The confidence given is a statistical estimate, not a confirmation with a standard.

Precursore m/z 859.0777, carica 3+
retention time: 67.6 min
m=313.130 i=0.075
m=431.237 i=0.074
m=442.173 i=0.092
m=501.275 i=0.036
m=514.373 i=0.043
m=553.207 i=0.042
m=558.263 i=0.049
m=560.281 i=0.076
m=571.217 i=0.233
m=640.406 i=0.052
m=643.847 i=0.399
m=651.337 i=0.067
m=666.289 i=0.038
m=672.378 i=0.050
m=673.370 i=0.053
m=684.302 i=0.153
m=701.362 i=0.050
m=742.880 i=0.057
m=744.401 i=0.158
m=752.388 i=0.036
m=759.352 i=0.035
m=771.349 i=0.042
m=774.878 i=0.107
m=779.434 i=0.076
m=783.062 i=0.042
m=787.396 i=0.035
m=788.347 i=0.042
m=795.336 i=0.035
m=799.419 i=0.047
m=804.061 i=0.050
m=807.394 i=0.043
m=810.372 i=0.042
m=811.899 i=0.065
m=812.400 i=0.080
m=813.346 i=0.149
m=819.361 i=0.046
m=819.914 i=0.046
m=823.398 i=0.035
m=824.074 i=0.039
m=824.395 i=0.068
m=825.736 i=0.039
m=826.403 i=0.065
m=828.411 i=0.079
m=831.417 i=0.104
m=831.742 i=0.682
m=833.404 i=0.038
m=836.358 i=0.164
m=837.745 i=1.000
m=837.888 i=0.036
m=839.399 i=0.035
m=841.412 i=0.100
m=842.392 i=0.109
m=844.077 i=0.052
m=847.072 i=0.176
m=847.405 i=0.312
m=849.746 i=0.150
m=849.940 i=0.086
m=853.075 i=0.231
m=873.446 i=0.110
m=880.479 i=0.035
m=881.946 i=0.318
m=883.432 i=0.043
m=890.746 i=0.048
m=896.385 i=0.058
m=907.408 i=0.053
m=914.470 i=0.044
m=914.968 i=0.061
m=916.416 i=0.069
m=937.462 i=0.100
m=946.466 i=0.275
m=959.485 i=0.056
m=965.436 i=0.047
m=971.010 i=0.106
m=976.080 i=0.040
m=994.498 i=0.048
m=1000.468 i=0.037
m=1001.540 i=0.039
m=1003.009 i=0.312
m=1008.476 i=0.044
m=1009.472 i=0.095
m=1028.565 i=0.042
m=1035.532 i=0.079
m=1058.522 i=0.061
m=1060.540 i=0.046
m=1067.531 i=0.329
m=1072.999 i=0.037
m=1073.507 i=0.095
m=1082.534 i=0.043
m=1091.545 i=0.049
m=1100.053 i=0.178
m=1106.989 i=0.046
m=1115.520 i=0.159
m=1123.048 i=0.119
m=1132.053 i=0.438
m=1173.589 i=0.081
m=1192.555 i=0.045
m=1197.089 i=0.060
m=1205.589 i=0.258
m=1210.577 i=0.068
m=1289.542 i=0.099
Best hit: (fo)-HFEELETIM(ox)DREKEALEQQR, probability 0.80 or other, probability 0.20
Observed mass: 2574.211 Da
Fragment ions: 313.130 b2; 431.237 y3; 442.173 b3; 501.275 y8 2+; 553.207 b4-H2O; 560.281 y4; 571.217 b4; 643.847 y10 2+; 666.289 b5-H2O; 673.370 y5; 684.302 b5; 701.362 y11 2+; 742.880 y12-CH4SO 2+; 744.401 y6; 774.878 y12 2+; 795.336 b6-H2O; 799.419 y13-CH4SO 2+; 804.061 y19 3+; 813.346 b6; 831.417 y13 2+; 837.745 precursor-CH4SO 3+; 849.940 y14-CH4SO 2+; 853.075 precursor-H2O 3+; 873.446 y7; 881.946 y14 2+; 896.385 b7-H2O; 907.408 b14-H2O 2+; 914.470 y15-CH4SO 2+; 914.968 y15-CH4SO 2+ iso1; 916.416 b14 2+; 937.462 y15-H2O 2+; 946.466 y15 2+; 971.010 y16-CH4SO 2+; 994.498 y16-NH3 2+; 1001.540 y8; 1003.009 y16 2+; 1008.476 b16 2+; 1009.472 b8-H2O; 1035.532 y17-CH4SO 2+; 1058.522 y17-H2O 2+; 1067.531 y17 2+; 1072.999 b17 2+; 1100.053 y18-CH4SO 2+; 1123.048 y18-H2O 2+; 1132.053 y18 2+; 1173.589 y19-CH4SO 2+; 1192.555 b19-NH3 2+; 1205.589 y19 2+; 1289.542 b10

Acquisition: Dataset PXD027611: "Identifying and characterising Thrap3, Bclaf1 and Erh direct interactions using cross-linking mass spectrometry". The biological material was derived from Mus musculus. Recorded for this sample: strain: mouse embryonic stem cells; material: nuclear extract; treatment: DSSO cross-linking; extract: anti-ARID1A immunoprecipitation, high-pH reversed-phase fractionated. The proteins had been digested by trypsin. The measurements used Orbitrap Fusion Lumos as the mass spectrometer and CID for fragmentation.